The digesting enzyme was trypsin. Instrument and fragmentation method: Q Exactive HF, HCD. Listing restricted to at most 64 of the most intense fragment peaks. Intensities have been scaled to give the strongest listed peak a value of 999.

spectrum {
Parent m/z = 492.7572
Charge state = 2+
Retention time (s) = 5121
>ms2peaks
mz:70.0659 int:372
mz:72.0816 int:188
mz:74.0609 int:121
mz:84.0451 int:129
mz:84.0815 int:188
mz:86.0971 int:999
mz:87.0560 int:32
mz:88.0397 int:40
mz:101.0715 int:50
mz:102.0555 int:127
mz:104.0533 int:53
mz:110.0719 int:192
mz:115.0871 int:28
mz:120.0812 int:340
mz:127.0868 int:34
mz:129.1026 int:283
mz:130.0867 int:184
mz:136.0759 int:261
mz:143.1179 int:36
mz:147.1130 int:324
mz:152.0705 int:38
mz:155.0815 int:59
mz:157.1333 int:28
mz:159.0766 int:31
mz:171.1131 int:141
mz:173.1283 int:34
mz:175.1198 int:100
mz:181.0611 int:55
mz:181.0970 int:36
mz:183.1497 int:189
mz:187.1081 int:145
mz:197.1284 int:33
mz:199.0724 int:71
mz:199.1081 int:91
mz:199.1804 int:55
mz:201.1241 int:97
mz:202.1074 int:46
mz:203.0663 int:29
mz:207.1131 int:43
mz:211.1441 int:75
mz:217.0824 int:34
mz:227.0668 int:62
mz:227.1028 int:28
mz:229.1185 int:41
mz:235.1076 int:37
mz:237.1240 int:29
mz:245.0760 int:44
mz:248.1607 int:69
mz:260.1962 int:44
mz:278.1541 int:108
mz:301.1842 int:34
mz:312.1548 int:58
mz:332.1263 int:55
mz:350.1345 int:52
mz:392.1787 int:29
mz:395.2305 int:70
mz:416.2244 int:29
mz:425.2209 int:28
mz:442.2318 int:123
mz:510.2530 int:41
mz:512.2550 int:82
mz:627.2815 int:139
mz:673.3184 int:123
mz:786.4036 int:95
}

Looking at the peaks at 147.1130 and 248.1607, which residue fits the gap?
Gap of 101.0477 observed, consistent with residue mass 101.0477 for threonine (T).

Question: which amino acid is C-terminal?
That is lysine (K).

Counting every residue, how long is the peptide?
It contains 8 residues.

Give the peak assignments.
[(147.1130, "y1 +K"), (248.1607, "y2 +T"), (395.2305, "y3 +F"), (510.2530, "y4 +D"), (673.3184, "y5 +Y"), (786.4036, "y6 +L"), (442.2318, "y7^2+ +P"), (199.1081, "b2 +TP"), (129.1026, "y1-H2O"), (130.0867, "y1-NH3"), (181.0970, "b2-H2O"), (74.0609, "a1"), (171.1131, "a2"), (183.1497, "internal PL-CO"), (211.1441, "internal PL"), (392.1787, "internal LYD"), (70.0659, "P immonium"), (84.0815, "K-NH3 immonium"), (86.0971, "L/I immonium"), (88.0397, "D immonium"), (120.0812, "F immonium"), (136.0759, "Y immonium")]

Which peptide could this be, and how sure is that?
TPLYDFTK
Probability: 99%
Competing matches: none

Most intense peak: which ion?
m/z 86.0971 represents L/I immonium, namely the immonium ion of leucine or isoleucine.